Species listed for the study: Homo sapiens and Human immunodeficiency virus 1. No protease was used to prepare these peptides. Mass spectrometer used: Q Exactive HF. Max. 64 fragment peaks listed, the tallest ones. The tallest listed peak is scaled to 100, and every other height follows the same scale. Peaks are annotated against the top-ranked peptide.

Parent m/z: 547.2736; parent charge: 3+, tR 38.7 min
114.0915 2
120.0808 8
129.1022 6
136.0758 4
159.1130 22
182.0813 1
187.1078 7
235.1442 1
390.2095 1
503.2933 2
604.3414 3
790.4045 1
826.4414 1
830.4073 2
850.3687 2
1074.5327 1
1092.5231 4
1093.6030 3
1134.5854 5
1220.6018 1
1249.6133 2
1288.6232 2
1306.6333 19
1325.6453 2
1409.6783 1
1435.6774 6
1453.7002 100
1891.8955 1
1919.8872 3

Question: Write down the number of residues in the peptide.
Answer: Peptide length = 15 residues.

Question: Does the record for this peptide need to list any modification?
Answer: No reportable modification.

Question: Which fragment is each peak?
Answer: 390.21 is y3+ +RSQ, 503.29 is y4+ +I, 604.34 is y5+ +T, 790.40 is y7+ +GE, 1134.59 is y10+ +RST, 1249.61 is y11+ +D, 1306.63 is y12+ +G, 1453.70 is y13+ +F, 187.11 is b2+ +SV, 1288.62 is y12-H2O+, 159.11 is a2+, 120.08 is immonium F

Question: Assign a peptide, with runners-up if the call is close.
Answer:
- SVFGDRSTGETIRSQ (0.99)

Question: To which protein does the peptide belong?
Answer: T-complex protein 1 subunit alpha (TCP1, P17987, Homo sapiens), residues 6 to 20.

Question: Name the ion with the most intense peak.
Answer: The ion at m/z 1453.7002 is y13+, corresponding to the last 13 residues (FGDRSTGETIRSQ), charge 1+.

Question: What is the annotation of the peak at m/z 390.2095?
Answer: Peak m/z 390.2095 -> y3+: the last 3 residues (RSQ), charge 1+.

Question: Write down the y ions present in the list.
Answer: y3, y4, y5, y7, y10, y11, y12 and y13.